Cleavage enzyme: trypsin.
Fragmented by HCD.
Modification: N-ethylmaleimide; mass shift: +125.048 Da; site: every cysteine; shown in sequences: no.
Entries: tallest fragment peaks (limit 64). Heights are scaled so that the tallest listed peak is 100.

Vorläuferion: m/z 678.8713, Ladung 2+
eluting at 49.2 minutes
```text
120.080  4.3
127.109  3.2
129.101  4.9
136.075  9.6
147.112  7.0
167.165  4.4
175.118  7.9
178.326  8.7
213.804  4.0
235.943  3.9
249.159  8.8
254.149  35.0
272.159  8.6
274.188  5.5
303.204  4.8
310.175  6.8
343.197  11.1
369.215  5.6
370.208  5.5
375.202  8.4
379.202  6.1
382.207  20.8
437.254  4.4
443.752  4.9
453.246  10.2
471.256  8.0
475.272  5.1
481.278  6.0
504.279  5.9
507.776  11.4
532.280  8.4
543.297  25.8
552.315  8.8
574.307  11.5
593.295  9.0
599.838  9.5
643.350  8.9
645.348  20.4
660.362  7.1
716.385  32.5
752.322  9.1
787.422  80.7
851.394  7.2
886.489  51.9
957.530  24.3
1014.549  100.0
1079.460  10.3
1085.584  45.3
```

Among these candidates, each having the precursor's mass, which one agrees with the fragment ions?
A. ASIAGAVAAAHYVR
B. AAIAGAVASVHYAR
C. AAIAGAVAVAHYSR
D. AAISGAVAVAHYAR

Answer: A (ASIAGAVAAAHYVR). b and y ions matched: 19 for A, 3 for B, 2 for C and 11 for D.

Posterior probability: 0.99
Fragment ions: y10 1014.549 | y7 787.422 | y8 886.489 | y11 1085.584 | b3-H2O 254.149 | y6 716.385 | y11(2+) 543.297 | y9 957.530 | b5-H2O 382.207 | y5 645.348 | y4 574.307 | y10(2+) 507.776 | b4 343.197 | b6-H2O 453.246 | Imm-Y 136.075 | y12(2+) 599.838 | y13(2+) 643.350 | b7-H2O 552.315 | b3 272.159 | b6 471.256 | y1 175.118 | y2 274.188 | y8(2+) 443.752 | y3 437.254